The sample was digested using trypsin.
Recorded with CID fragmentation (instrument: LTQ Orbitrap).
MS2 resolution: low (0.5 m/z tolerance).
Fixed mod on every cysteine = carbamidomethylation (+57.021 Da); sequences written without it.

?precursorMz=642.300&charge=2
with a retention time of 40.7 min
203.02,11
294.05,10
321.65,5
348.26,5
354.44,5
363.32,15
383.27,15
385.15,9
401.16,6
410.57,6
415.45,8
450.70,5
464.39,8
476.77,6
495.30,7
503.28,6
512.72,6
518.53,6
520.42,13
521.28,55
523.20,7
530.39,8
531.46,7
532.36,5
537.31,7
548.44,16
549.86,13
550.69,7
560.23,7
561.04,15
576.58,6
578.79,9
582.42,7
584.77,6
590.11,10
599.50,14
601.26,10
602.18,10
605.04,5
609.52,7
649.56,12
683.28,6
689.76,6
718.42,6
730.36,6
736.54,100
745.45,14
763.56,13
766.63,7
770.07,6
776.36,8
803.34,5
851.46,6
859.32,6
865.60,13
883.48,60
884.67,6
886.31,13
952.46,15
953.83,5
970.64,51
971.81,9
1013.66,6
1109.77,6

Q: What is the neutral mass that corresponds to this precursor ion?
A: The value is 1282.585 Da, the product of (m/z − 1.00728) and 2.

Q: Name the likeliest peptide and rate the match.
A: GAGQSFSQGTTSR
Posterior probability: 90%
Runners-up: -

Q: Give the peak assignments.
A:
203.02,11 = unassigned
294.05,10 = unassigned
321.65,5 = unassigned
348.26,5 = unassigned
354.44,5 = unassigned
363.32,15 = y3
383.27,15 = b5-18
385.15,9 = unassigned
401.16,6 = unassigned
410.57,6 = unassigned
415.45,8 = unassigned
450.70,5 = unassigned
464.39,8 = y4
476.77,6 = unassigned
495.30,7 = unassigned
503.28,6 = unassigned
512.72,6 = unassigned
518.53,6 = unassigned
520.42,13 = a6
521.28,55 = y5
523.20,7 = unassigned
530.39,8 = b6-18
531.46,7 = unassigned
532.36,5 = unassigned
537.31,7 = unassigned
548.44,16 = b6
549.86,13 = y10^2+
550.69,7 = unassigned
560.23,7 = unassigned
561.04,15 = unassigned
576.58,6 = unassigned
578.79,9 = unassigned
582.42,7 = unassigned
584.77,6 = unassigned
590.11,10 = unassigned
599.50,14 = unassigned
601.26,10 = unassigned
602.18,10 = unassigned
605.04,5 = unassigned
609.52,7 = unassigned
649.56,12 = y6
683.28,6 = unassigned
689.76,6 = unassigned
718.42,6 = y7-18
730.36,6 = unassigned
736.54,100 = y7
745.45,14 = b8-18
763.56,13 = b8
766.63,7 = unassigned
770.07,6 = unassigned
776.36,8 = unassigned
803.34,5 = unassigned
851.46,6 = unassigned
859.32,6 = unassigned
865.60,13 = y8-18
883.48,60 = y8
884.67,6 = y8 iso1
886.31,13 = unassigned
952.46,15 = unassigned
953.83,5 = unassigned
970.64,51 = y9
971.81,9 = y9 iso1
1013.66,6 = unassigned
1109.77,6 = b12

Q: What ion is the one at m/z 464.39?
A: What appears at m/z 464.39 is y4, namely the last 4 residues (TTSR), charge 1+.

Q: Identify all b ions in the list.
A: b6, b8 and b12.

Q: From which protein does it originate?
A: Catenin delta 2 (CTNND2, A0A3Q1M8I2), residues 197 to 209.

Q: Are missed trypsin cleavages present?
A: The peptide contains none.